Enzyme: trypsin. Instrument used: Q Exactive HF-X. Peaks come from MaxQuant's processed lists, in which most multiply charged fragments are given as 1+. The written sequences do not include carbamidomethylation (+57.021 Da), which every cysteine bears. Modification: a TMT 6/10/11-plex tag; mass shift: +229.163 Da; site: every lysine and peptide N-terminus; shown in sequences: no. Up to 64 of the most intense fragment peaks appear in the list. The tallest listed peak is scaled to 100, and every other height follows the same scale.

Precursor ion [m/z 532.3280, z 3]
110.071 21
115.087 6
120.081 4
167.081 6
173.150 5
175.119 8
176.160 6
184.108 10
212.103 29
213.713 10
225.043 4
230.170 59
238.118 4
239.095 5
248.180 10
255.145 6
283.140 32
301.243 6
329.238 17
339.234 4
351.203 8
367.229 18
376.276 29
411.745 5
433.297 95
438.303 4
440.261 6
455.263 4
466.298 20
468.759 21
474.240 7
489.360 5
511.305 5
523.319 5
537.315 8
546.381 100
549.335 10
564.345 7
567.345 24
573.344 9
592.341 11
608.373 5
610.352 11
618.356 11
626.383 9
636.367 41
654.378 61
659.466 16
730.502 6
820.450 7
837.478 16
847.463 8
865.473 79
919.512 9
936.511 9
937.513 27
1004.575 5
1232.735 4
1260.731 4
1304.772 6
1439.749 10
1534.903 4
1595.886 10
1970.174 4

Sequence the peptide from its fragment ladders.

The precursor at m/z 532.3280 with charge 3+ has a neutral mass of 1593.962 Da.

y ladder as read from the C-terminus, with water plus a proton (19.018) as the base:
y1 376.276: +357.258 = K(+229.16)
y2 433.297: +57.021 = G
y3 546.381: +113.084 = L/I
y4 659.466: +113.085 = L/I
y5 730.502: +71.036 = A
From the end of the y ladder to the whole peptide (MH+): 864.47 = an unassigned stretch

b series, N-terminal end first, starting from the mass of a proton (1.007):
b1 329.238: +328.231 = V with the terminal +229.16
b2 466.298: +137.060 = H
b3 567.345: +101.047 = T
b4 654.378: +87.033 = S
b6 865.473: +211.095 = a gap that could be N + P
b7 936.511: +71.038 = A

Combined: VHTS[211.095 Da]ALLGK. These steps give only the mass of each gap. Mass does not tell L from I, so L stands for either.

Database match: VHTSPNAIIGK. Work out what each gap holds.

211.095 Da is PN, whose residues add up to 211.096.
Peptide mass: 1593.961 Da (calculated).

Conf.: 99%
Explained peaks:
110.071 imm H
184.108 int. PN-28
212.103 int. PN
230.170 tag ion
283.140 int. PNA
301.243 a1
329.238 b1
376.276 y1
433.297 y2
438.303 a2
466.298 b2
468.759 b7(2+)
546.381 y3
549.335 b3-18
567.345 b3
610.352 b10(2+)
626.383 a4
636.367 b4-18
654.378 b4
659.466 y4
730.502 y5
837.478 a6
847.463 b6-18
865.473 b6
936.511 b7